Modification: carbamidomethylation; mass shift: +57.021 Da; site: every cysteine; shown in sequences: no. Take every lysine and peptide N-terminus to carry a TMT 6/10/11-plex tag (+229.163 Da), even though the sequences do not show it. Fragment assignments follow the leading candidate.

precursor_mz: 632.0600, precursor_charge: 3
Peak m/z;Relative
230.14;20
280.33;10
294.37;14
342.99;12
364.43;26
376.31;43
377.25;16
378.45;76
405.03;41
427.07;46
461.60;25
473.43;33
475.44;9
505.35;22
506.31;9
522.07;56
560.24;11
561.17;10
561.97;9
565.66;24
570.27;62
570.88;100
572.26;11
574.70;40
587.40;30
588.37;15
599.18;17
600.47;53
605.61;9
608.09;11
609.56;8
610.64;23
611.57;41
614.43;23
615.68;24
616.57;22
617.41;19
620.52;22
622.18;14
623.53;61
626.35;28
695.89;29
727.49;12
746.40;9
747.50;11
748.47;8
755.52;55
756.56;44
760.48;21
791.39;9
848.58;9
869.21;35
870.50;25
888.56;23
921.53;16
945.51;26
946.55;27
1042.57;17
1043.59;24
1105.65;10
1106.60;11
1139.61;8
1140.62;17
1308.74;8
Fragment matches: 376.31 is y1; 505.35 is y2; 747.50 is y4; 848.58 is y5; 945.51 is y6; 473.43 is y6 2+; 1042.57 is y7; 522.07 is y7 2+; 1139.61 is y8; 570.27 is y8 2+; 587.40 is b1; 294.37 is b1 2+; 342.99 is b2 2+; 755.52 is b3; 378.45 is b3 2+; 427.07 is b4 2+; 475.44 is b5 2+; 574.70 is b7 2+; 695.89 is b9 2+; 727.49 is a3; 626.35 is precursor-H2O 3+; 506.31 is y2 13C; 588.37 is b1 13C
ID: KPAPPPTIEEK (firm, 99%)
PTMs: only the fixed ones; Precursor mass error: +2.0 ppm; Matched intensity: 42%; Taxon: Homo sapiens; Peptide ends: one end was not made by the enzyme; Order not fixed by the main ion series: I8-E9

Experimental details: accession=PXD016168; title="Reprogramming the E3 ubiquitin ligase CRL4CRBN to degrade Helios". Taxon: Homo sapiens. Conditions of this sample: run type: fraction series; strain: Jurkat; material: cells; health: T-cell acute lymphoblastic leukemia cell line; time: 4 hours; tmt channels: vehicle (DMSO) x3, ALV1 1 µM, ALV2 1 µM; fraction: 7. Protease used: trypsin. Spectra from Orbitrap Fusion Lumos, fragmentation method CID. Fragments were measured at unit resolution, so match them within 0.5 m/z.